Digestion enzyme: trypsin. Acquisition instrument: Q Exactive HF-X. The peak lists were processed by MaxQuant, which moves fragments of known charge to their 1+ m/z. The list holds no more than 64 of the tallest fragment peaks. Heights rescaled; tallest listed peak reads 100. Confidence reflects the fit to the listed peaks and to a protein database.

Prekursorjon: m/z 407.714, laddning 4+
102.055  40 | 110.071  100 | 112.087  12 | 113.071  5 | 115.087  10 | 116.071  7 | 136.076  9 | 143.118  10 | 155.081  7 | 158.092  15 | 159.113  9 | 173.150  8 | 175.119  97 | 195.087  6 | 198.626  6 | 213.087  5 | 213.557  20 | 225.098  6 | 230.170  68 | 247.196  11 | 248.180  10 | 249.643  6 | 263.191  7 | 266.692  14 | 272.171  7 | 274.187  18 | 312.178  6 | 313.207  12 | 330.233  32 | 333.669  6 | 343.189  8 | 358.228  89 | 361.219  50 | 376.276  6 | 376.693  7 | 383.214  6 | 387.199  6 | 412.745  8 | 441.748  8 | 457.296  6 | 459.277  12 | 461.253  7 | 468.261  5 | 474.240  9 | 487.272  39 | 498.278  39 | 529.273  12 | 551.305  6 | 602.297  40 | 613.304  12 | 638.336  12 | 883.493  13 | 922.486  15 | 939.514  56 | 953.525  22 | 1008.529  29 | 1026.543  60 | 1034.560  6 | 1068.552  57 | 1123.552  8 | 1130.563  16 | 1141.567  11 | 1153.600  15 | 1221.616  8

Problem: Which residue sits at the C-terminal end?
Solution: That is arginine (R).

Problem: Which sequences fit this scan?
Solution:
* (+229.16)-QEDSGLRDHSVR 0.99

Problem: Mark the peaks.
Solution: 110.071 = H immonium, 175.119 = y1, 358.228 = b1, 230.170 = cleaved tag, 1026.543 = y9, 939.514 = y8, 361.219 = y3, 102.055 = E immonium, 602.297 = b3, 487.272 = b2, 498.278 = y4, 330.233 = a1, 1008.529 = y9-H2O, 274.187 = y2, 1130.563 = b8, 922.486 = y8-NH3, 158.092 = y1-NH3, 112.087 = R-NH3 immonium, 613.304 = y5, 459.277 = a2, 1141.567 = y10, 441.748 = y7++, 1123.552 = y10-H2O, 461.253 = y8-H2O++, 376.693 = y6-NH3++, 225.098 = int HS, 249.643 = y4++

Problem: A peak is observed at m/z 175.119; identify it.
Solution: The annotation at m/z 175.119 is y1, which stands for the last residue (R), charge 1+.

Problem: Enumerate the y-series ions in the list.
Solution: y1, y2, y3, y4, y5, y7, y8, y9 and y10.